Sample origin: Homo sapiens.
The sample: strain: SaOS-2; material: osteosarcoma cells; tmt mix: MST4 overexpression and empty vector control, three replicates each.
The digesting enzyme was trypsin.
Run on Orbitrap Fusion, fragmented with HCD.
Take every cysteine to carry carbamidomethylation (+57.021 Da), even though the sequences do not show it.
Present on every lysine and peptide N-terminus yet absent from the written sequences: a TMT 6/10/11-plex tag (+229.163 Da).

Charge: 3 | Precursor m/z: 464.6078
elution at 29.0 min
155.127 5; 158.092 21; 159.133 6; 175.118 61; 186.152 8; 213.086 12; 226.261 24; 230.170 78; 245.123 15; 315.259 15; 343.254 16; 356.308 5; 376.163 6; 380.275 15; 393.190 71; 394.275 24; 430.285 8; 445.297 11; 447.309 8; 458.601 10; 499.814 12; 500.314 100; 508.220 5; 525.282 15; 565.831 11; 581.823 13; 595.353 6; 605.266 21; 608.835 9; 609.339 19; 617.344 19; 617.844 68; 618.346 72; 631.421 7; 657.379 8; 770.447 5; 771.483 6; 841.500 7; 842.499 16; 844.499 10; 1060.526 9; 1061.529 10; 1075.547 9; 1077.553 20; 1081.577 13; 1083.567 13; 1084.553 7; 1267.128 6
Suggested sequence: ISKPDMSR
Chance of being right: 0.99
Modifications: only the fixed ones
Calculated mass: 1390.8008 Da
Share of listed intensity explained: 54%
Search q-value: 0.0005
Taxon: Homo sapiens
Residues whose order the peaks leave open: none
Fragment matches: {"y(1)-17": 158.092, "y(1)": 175.118, "int(PD)": 213.086, "whole tag": 230.170, "y(2)-17": 245.123, "a(1)": 315.259, "b(1)": 343.254, "y(3)-17": 376.163, "y(3)": 393.190, "b(3)^2": 394.275, "b(2)": 430.285, "int(SK)": 445.297, "precursor-18^3": 458.601, "b(5)^2": 500.314, "y(4)": 508.220, "y(7)^2": 525.282, "b(6)^2": 565.831, "y(5)": 605.266, "int(SKPD)": 657.379}